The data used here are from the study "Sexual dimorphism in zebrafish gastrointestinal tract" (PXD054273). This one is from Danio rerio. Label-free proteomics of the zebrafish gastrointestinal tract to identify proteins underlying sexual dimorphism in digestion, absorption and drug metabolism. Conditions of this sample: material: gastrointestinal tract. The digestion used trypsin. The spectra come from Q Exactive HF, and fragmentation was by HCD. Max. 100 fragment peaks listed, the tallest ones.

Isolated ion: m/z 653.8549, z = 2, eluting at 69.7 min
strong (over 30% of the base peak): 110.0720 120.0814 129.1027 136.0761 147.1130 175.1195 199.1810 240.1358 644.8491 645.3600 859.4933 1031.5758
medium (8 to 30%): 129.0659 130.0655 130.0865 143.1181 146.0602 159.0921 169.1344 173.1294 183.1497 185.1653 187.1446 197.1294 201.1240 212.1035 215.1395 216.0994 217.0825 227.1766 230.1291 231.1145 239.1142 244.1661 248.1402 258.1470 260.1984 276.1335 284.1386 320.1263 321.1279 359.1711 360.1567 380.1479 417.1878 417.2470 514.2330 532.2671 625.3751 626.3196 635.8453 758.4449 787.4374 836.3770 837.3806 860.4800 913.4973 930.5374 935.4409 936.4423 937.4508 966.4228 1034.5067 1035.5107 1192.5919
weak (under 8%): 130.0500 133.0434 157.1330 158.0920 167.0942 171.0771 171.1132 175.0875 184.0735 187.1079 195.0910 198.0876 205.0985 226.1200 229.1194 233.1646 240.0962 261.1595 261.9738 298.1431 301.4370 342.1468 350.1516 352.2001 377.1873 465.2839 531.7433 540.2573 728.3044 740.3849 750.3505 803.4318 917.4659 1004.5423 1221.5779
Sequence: QFTATLLDLER
Confidence: confident, 99%
PTMs: none
Calculated mass: 1305.6929 Da
Cleavages seen: 7 of 10
Source protein: E3 ubiquitin-protein ligase MYCBP2 (mycbp2, F1RD40)
Position in protein: 1433-1443
Taxon: Danio rerio
Observed mass: 1305.695 Da
Termini: one end was not made by the enzyme
Explained peaks: 175.1195 = y1 +R, 417.2470 = y3 +LE, 645.3600 = y5 +LD, 758.4449 = y6 +L, 859.4933 = y7 +T, 930.5374 = y8 +A, 1031.5758 = y9 +T, 276.1335 = b2 +QF, 377.1873 = b3 +T, 158.0920 = y1-NH3, 913.4973 = y8-NH3, 359.1711 = b3-H2O, 360.1567 = b3-NH3, 248.1402 = a2, 644.8491 = p-H2O^2, 120.0814 = imm(F)